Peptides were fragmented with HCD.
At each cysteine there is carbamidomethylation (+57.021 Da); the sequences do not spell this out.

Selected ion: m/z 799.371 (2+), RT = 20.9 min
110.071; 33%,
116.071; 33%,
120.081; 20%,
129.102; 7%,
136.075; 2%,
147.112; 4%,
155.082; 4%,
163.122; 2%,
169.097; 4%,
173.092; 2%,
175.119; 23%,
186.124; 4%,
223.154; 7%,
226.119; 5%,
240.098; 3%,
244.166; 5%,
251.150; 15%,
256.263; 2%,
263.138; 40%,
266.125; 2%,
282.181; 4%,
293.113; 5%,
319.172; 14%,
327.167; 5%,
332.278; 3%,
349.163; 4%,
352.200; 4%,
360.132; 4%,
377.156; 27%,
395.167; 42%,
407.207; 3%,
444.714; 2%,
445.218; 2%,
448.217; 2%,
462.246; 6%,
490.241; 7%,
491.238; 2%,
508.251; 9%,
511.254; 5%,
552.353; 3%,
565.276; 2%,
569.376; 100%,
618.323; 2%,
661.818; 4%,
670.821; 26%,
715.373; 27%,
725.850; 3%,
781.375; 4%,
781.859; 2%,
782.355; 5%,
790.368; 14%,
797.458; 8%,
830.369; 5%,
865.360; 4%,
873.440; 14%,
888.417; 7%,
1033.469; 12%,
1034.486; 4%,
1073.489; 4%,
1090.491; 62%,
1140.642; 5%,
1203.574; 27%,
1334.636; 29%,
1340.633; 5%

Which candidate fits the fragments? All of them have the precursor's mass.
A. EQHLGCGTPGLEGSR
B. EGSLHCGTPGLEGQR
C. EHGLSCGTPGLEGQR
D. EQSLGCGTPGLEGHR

Selected: A, EQHLGCGTPGLEGSR.

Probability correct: 99%
Peak assignments:
imm H	110.071
int(PG)	155.082
y1	175.119
int(HL-CO)	223.154
b2-H2O	240.098
int(HL)	251.150
int(QH)	266.125
y3	319.172
b3-H2O	377.156
b3	395.167
y4	448.217
b4-H2O	490.241
b4	508.251
b5	565.276
y6	618.323
y13-H2O^2	661.818
y13^2	670.821
y7	715.373
y14-H2O^2	725.850
precursor-H2O^2	790.368
b8-H2O	865.360
y9	873.440
y10	1033.469
y11	1090.491
y12	1203.574
y13	1340.633